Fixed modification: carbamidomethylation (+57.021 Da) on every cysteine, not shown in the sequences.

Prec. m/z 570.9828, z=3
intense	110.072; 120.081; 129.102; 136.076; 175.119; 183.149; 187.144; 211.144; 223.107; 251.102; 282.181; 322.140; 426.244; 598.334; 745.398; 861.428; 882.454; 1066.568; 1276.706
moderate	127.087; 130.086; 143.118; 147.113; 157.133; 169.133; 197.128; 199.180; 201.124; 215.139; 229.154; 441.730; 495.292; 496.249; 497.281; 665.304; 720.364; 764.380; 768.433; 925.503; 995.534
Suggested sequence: SYAIPIAIHNALNSAR
Match confidence: 99%
PTMs: none
Theoretical neutral mass: 1709.9213 Da
Intensity explained: 43%
Bonds covered: 8 of 15
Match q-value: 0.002
Protein: Indole-3-acetaldehyde oxidase (LOC724933, A0A7M7IGD2)
Residues: 1221-1236
Taxon: Apis mellifera
Measured neutral mass: 1709.927 Da
Residues whose order the peaks leave open: S1-Y2, P5-I6, N10-A15
Assignments: 110.072 imm H | 136.076 imm Y | 175.119 y1 | 223.107 a2 | 251.102 b2 | 282.181 int AIP | 322.140 b3 | 441.730 y8++ | 745.398 y7 | 882.454 y8 | 995.534 y9 | 1066.568 y10 | 1276.706 y12

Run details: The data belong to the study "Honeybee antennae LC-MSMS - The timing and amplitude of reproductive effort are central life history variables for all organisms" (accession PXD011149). The sample was sourced from Apis mellifera. Peptides were produced with trypsin as the protease. Data acquired on Q Exactive.